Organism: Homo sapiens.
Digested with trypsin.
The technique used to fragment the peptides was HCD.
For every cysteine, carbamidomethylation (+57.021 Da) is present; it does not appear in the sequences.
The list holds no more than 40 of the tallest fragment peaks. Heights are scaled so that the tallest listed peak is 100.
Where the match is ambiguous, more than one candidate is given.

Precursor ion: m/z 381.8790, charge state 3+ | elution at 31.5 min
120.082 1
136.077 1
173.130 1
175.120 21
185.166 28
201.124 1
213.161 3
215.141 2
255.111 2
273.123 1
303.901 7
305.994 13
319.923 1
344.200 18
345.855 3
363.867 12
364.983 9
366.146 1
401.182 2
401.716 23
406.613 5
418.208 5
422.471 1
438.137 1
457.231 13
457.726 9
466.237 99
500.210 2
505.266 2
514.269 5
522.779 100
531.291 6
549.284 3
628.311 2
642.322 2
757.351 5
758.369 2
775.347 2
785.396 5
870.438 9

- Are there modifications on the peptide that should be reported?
  Negative.

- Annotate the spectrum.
  m/z 175.120: y_1
m/z 418.208: y_3
m/z 531.291: y_4
m/z 344.200: y_5++
m/z 401.716: y_6++
m/z 466.237: y_7++
m/z 522.779: y_8++
m/z 213.161: b_2
m/z 457.231: b_4
m/z 273.123: y_2-NH3
m/z 401.182: y_3-NH3
m/z 514.269: y_4-NH3
m/z 785.396: y_6-NH3
m/z 457.726: y_7-NH3++
m/z 185.166: a_2

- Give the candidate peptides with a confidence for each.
  VLEDRLQDR
Confidence: firm

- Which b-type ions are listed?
  b2 and b4.

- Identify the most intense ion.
  m/z 522.779 is y_8++: the last 8 residues (LEDRLQDR), charge 2+.

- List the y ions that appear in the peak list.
  y1, y3, y4, y5, y6, y7 and y8.

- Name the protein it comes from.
  Coiled-coil domain-containing protein 33 (CCDC33, Q8N5R6), residues 770 to 778.